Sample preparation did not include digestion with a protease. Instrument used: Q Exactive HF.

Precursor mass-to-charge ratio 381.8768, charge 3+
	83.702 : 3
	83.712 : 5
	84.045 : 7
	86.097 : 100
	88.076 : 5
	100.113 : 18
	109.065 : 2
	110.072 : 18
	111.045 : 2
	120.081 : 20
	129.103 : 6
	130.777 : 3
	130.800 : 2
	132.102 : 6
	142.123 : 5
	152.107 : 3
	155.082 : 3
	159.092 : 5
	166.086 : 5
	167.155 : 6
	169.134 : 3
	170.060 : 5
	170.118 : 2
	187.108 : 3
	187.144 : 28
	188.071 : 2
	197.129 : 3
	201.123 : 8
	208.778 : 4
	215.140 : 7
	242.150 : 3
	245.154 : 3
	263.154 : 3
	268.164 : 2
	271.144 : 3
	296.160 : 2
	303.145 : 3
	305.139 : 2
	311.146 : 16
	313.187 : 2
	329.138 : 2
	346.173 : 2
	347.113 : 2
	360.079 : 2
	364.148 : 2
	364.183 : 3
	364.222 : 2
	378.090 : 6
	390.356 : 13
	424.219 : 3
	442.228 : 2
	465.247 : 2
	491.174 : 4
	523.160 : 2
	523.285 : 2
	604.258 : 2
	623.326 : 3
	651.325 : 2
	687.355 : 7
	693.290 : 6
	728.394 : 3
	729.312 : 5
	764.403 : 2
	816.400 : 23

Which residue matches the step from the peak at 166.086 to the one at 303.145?
The difference is 137.059, which corresponds to histidine (H), residue mass 137.059.

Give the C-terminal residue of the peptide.
That is phenylalanine (F).

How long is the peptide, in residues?
It has 9 residues.

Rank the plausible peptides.
LTLEERVHF - 98%

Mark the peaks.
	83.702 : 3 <unknown>
	83.712 : 5 <unknown>
	84.045 : 7 <immonium E-H2O>
	86.097 : 100 <immonium L/I>
	88.076 : 5 <unknown>
	100.113 : 18 <unknown>
	109.065 : 2 <unknown>
	110.072 : 18 <immonium H>
	111.045 : 2 <unknown>
	120.081 : 20 <immonium F>
	129.103 : 6 <unknown>
	130.777 : 3 <unknown>
	130.800 : 2 <unknown>
	132.102 : 6 <unknown>
	142.123 : 5 <unknown>
	152.107 : 3 <unknown>
	155.082 : 3 <unknown>
	159.092 : 5 <unknown>
	166.086 : 5 <y1+>
	167.155 : 6 <unknown>
	169.134 : 3 <unknown>
	170.060 : 5 <unknown>
	170.118 : 2 <unknown>
	187.108 : 3 <unknown>
	187.144 : 28 <a2+>
	188.071 : 2 <unknown>
	197.129 : 3 <b2-H2O+>
	201.123 : 8 <unknown>
	208.778 : 4 <unknown>
	215.140 : 7 <b2+>
	242.150 : 3 <unknown>
	245.154 : 3 <unknown>
	263.154 : 3 <unknown>
	268.164 : 2 <unknown>
	271.144 : 3 <unknown>
	296.160 : 2 <unknown>
	303.145 : 3 <y2+>
	305.139 : 2 <unknown>
	311.146 : 16 <unknown>
	313.187 : 2 <unknown>
	329.138 : 2 <unknown>
	346.173 : 2 <unknown>
	347.113 : 2 <unknown>
	360.079 : 2 <unknown>
	364.148 : 2 <unknown>
	364.183 : 3 <unknown>
	364.222 : 2 <unknown>
	378.090 : 6 <unknown>
	390.356 : 13 <unknown>
	424.219 : 3 <unknown>
	442.228 : 2 <unknown>
	465.247 : 2 <y7++>
	491.174 : 4 <unknown>
	523.160 : 2 <unknown>
	523.285 : 2 <unknown>
	604.258 : 2 <unknown>
	623.326 : 3 <unknown>
	651.325 : 2 <unknown>
	687.355 : 7 <y5+>
	693.290 : 6 <unknown>
	728.394 : 3 <unknown>
	729.312 : 5 <unknown>
	764.403 : 2 <unknown>
	816.400 : 23 <y6+>

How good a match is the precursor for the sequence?
The error is +0.1 ppm, given a calculated m/z of 381.8767.

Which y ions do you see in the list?
y1, y2, y5, y6 and y7.

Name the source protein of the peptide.
Septin-9 (SEPTIN9, Q9UHD8), residues 449 to 457.